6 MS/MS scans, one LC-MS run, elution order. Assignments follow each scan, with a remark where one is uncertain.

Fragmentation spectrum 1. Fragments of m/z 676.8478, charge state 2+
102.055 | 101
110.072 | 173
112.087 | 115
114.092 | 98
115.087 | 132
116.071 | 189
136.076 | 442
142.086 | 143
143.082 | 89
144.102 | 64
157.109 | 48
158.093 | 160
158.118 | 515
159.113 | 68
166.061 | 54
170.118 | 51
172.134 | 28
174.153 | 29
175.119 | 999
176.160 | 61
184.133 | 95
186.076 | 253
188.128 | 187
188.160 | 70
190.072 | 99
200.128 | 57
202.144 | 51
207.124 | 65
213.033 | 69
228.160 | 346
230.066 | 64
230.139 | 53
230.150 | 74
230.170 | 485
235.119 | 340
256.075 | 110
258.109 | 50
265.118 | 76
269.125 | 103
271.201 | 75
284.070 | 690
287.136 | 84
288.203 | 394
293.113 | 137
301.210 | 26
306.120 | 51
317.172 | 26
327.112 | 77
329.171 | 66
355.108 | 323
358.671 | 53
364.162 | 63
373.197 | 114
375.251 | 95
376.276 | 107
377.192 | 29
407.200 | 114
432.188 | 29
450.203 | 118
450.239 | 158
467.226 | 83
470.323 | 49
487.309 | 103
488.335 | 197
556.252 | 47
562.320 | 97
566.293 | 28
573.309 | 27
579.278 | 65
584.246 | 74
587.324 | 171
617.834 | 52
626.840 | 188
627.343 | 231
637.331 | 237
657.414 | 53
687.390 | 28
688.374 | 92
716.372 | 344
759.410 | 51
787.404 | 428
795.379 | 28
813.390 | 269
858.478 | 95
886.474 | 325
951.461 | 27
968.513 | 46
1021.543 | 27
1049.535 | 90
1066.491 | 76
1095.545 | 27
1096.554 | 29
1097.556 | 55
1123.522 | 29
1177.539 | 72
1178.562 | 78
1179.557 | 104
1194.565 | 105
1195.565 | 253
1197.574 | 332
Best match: (+229.16)-EK(+100.02)EAVYER, probability 90%
Peak assignments: y1 175.119 | intact tag 230.170 | imm(Y) 136.076 | b4 787.404 | b3 716.372 | b5 886.474 | y5 637.331 | b2 587.324 | y1-NH3 158.093 | y3-NH3 450.203 | imm(R-NH3) 112.087 | imm(E) 102.055 | a5 858.478 | a3 688.374 | b6 1049.535 | y2-NH3 287.136 | y3 467.226 | a4 759.410 | y1-H2O 157.109 | y4 566.293 | a6 1021.543

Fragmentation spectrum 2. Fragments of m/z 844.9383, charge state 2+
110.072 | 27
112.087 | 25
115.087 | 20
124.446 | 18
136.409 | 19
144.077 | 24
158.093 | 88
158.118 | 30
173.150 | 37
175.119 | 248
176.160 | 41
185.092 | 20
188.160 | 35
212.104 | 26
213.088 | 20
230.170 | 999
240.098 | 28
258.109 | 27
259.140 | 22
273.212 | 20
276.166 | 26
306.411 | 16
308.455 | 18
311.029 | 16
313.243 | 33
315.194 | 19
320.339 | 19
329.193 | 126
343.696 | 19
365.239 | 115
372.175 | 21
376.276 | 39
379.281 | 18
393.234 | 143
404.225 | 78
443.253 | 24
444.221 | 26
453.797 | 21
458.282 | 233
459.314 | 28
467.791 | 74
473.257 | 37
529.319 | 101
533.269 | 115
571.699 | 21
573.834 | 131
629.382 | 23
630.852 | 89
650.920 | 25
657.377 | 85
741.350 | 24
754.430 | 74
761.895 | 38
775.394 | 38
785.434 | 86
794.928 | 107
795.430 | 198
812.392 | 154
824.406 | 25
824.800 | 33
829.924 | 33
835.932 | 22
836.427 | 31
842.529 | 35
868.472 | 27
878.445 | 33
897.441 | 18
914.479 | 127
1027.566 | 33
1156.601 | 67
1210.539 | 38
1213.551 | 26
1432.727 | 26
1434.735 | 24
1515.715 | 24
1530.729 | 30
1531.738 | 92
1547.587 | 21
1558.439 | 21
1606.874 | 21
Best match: (+229.16)-K(+100.02)AQQELEEQTR, probability 90%
Peak assignments: intact tag 230.170 | y1 175.119 | b1 458.282 | b5 914.479 | y4 533.269 | b2 529.319 | y1-NH3 158.093 | b4 785.434 | b3 657.377 | y3 404.225 | b7 1156.601 | y6 775.394 | b6 1027.566 | p-NH3++ 836.427 | y2 276.166 | imm(R-NH3) 112.087 | a3 629.382 | p-H2O++ 835.932 | y2-NH3 259.140 | int ELE 372.175

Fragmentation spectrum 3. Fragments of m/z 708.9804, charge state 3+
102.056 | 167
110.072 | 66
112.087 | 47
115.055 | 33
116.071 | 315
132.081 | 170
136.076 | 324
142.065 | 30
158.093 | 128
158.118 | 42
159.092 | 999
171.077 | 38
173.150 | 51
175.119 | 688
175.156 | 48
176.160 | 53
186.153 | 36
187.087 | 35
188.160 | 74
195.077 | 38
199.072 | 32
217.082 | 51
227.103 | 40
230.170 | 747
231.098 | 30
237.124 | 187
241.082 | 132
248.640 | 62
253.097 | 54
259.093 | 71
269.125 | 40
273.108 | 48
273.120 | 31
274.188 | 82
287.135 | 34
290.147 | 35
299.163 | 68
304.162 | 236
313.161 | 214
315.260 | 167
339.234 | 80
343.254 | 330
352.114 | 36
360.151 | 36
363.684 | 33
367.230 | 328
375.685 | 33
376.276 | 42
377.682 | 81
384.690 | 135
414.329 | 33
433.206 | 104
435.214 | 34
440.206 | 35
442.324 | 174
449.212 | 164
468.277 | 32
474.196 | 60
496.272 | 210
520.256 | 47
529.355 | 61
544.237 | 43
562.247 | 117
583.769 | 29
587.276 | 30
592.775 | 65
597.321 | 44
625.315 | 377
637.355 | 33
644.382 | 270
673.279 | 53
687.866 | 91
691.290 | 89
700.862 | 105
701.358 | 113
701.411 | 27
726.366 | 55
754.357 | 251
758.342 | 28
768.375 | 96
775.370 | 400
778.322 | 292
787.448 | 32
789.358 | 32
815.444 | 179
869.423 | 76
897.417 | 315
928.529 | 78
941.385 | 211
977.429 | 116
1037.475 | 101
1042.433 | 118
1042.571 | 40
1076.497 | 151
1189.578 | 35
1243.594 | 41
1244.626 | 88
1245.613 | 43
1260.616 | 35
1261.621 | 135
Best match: (+229.16)-HEEEE(+14.02)WTYSEEEER, probability 50%; alternatively (+229.16)-HEEE(+14.02)EWTYSEEEER, probability 40%
Too few site-determining ions to place the modification firmly.
Peak assignments (best match): imm(W) 159.092 | intact tag 230.170 | y1 175.119 | b3 625.315 | b1 367.230 | imm(Y) 136.076 | b5 897.417 | y6 778.322 | b4 754.357 | y2 304.162 | b3++ 313.161 | y7 941.385 | b2 496.272 | imm(E) 102.056 | b5++ 449.212 | int EE-H2O 241.082 | y1-NH3 158.093 | y8 1042.433 | y4 562.247 | y3 433.206 | y5 691.290 | b4++ 377.682 | a1 339.234 | a5 869.423 | int EE 259.093 | imm(H) 110.072 | b7++ 592.775 | b2++ 248.640 | a4 726.366 | y5-H2O 673.279 | int SE 217.082 | int EE(+14.02) 273.108 | imm(R-NH3) 112.087 | a3 597.321 | y4-H2O 544.237 | b5-H2O++ 440.206 | y2-NH3 287.135 | a2 468.277 | int SE-H2O 199.072 | int EE-CO 231.098 | b7-H2O++ 583.769

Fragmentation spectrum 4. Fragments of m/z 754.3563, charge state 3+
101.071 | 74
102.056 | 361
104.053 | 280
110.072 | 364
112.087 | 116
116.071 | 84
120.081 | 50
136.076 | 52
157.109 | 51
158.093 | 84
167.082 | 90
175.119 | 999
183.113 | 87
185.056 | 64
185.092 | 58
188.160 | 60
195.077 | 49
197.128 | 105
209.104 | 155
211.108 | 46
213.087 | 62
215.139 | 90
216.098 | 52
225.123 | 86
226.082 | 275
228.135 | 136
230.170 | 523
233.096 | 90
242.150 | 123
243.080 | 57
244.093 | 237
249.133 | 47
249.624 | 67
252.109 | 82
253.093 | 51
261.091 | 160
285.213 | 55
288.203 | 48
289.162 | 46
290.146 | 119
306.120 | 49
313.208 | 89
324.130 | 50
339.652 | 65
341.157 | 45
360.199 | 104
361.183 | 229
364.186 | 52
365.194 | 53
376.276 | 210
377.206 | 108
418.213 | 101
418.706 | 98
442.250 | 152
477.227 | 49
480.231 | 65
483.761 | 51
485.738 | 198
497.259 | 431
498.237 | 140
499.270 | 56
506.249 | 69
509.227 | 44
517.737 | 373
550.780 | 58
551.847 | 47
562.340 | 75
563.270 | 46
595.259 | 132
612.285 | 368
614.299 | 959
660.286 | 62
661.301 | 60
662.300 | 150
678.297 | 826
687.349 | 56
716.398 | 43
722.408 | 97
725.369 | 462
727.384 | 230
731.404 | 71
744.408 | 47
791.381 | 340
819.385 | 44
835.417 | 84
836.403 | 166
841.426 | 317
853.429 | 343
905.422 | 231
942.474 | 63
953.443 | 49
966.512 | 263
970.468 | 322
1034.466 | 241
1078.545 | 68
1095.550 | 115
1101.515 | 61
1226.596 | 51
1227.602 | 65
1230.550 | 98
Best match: (+229.16)-M(+15.99)EGDLNEMEIQLN(+0.98)HANR isolated at M+1, probability 90%
Peak assignments: y1 175.119 | b4-CH4SO 614.299 | b4 678.297 | intact tag 230.170 | y6 725.369 | y4 497.259 | y5 612.285 | imm(H) 110.072 | imm(E) 102.056 | y7 853.429 | b5 791.381 | b7-CH4SO 970.468 | b6-CH4SO 841.426 | imm(M) 104.053 | int NE-H2O 226.082 | y8 966.512 | b7 1034.466 | int NE 244.093 | b6 905.422 | b5-CH4SO 727.384 | y7-NH3 836.403 | int EM 261.091 | int HA 209.104 | b2-CH4SO 442.250 | int LN 228.135 | y5-NH3 595.259 | int IQ 242.150 | imm(R-NH3) 112.087 | y9 1095.550 | b1 377.206 | y3 360.199 | y7-NH3++ 418.706 | b9-CH4SO 1230.550 | int EM-CO 233.096 | y1-NH3 158.093 | imm(Q) 101.071 | b2 506.249 | y4-NH3 480.231 | y10 M+1 1227.602 | b4-H2O 660.286 | b8-CH4SO 1101.515 | int EM-H2O 243.080 | b3-CH4SO 499.270 | int NE-CO 216.098 | y8++ 483.761 | y1-H2O 157.109 | int N(+0.98)H 253.093 | y10 1226.596 | int N(+0.98)HA 324.130 | y4++ 249.133 | b3 563.270 | y2 289.162

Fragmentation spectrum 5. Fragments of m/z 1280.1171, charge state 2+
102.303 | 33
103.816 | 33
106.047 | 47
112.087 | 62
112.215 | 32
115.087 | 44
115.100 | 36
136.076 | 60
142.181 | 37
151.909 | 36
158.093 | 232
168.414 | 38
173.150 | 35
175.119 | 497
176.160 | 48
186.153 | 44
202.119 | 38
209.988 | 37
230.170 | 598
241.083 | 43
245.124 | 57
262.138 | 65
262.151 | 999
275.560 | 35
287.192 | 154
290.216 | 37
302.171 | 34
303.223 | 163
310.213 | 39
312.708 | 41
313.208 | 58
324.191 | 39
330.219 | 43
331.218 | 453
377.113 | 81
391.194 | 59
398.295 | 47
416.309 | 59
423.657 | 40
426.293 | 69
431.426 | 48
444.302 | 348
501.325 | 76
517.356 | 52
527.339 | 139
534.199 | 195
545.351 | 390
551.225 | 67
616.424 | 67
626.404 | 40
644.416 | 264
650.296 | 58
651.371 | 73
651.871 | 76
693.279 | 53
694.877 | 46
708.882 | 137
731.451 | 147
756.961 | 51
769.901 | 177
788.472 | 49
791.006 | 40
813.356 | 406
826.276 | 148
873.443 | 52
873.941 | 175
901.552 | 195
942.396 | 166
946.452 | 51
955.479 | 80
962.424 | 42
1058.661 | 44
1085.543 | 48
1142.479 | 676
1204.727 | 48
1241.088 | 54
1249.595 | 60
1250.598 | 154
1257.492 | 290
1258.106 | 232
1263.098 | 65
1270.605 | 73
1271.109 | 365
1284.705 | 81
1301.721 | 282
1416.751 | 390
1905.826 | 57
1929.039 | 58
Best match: (+229.16)-TLTVSGLREDDAEEYVC(+57.02)ESR isolated at M+1, probability 99%
Peak assignments: y2 262.151 | y9 1142.479 | intact tag 230.170 | y1 175.119 | b1 331.218 | y6 813.356 | b11 1416.751 | b3 545.351 | p-NH3++ 1271.109 | b2 444.302 | b10 1301.721 | b4 644.416 | y1-NH3 158.093 | b7 901.552 | y4-NH3 534.199 | b14++ M+1 873.941 | y7 942.396 | a1 303.223 | b5 731.451 | b3-H2O 527.339 | b11++ 708.882 | b10-NH3 1284.705 | int C(+57.02)ES 377.113 | b10++ M+1 651.871 | b10++ 651.371 | p-H2O++ 1270.605 | b2-H2O 426.293 | a4 616.424 | y4 551.225 | imm(R-NH3) 112.087 | imm(Y) 136.076 | a2 416.309 | y3 391.194 | y5 650.296 | y2-NH3 245.124 | a3 517.356 | b14++ 873.443 | b15-NH3++ 946.452 | b6 788.472 | b4-H2O 626.404

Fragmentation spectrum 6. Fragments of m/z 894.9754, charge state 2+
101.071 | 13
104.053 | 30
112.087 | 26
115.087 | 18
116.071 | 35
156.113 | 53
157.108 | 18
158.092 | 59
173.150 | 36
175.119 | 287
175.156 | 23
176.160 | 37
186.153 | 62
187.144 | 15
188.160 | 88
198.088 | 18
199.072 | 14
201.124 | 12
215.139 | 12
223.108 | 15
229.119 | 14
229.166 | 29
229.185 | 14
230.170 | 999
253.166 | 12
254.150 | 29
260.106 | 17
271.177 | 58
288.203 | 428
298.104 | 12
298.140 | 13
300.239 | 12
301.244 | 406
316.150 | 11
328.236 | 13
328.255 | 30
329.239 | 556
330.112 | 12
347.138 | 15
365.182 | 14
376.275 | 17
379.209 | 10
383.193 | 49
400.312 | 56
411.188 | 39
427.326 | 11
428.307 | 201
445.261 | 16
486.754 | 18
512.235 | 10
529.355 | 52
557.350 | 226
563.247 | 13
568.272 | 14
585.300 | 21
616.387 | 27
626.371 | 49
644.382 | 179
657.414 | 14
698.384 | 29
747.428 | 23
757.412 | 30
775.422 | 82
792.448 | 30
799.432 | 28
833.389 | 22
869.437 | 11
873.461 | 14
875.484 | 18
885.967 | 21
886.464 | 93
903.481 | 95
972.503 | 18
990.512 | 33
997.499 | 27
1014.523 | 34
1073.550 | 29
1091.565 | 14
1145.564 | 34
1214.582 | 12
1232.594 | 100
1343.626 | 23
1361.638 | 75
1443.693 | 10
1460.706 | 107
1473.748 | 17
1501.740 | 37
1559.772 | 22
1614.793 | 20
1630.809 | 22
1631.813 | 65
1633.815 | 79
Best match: (+229.16)-VVESMQSTLD(-18.01)AEIR, probability 75%; alternatively (+229.16)-VVESMQSTLDAE(-18.01)IR, probability 15%
Too few site-determining ions to place the modification firmly.
Peak assignments (best match): intact tag 230.170 | b1 329.239 | y2 288.203 | a1 301.244 | y1 175.119 | b3 557.350 | b2 428.307 | b4 644.382 | y13 1460.706 | y11 1232.594 | b6 903.481 | y8 886.464 | b5 775.422 | y12 1361.638 | y1-NH3 158.092 | y2-NH3 271.177 | a2 400.312 | a3 529.355 | int TLD(-18.01)A 383.193 | b4-H2O 626.371 | int LD(-18.01)AE 411.188 | b12 1501.740 | y10 1145.564 | y9 1014.523 | b7 990.512 | imm(M) 104.053 | b5-H2O 757.412 | b8-H2O 1073.550 | y6 698.384 | y7 799.432 | a4 616.387 | y9-NH3 997.499 | imm(R-NH3) 112.087 | a5 747.428 | y12-H2O 1343.626 | y5 585.300 | p-H2O++ 885.967 | y1-H2O 157.108 | a6 875.484 | b7-H2O 972.503 | int MQ 260.106 | a12 1473.748 | int TL-CO 187.144 | int SMQ 347.138 | b8 1091.565 | int VE 229.119 | y5-NH3 568.272 | imm(Q) 101.071 | int VES-H2O 298.140 | int D(-18.01)AE 298.104 | int TL 215.139 | y11-H2O 1214.582 | int VE-CO 201.124 | y8-NH3 869.437 | int VES 316.150

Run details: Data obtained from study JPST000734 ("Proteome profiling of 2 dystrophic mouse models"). Biological source: Mus musculus. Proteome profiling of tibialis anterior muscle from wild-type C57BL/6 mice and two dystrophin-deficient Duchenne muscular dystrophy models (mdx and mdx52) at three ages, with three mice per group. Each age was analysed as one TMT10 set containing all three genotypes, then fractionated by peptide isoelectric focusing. Muscle cryosections lysed in SDS, filter-aided digestion with trypsin, TMT10plex labelling, IPG-IEF pH 3.7-4.9 peptide fractionation; nanoLC C18 with DMSO/formic acid gradient, Q Exactive data-dependent top-5 HCD. Experimental condition: strain: C57BL/6 background; material: tibialis anterior muscle; health: mixed: healthy and Duchenne muscular dystrophy models; multiplexed genotypes: wild type, mdx, mdx52 (3 mice each); fraction: IEF fraction 24. The proteins were cleaved with trypsin. MS2 spectra: HCD, acquired on Q Exactive.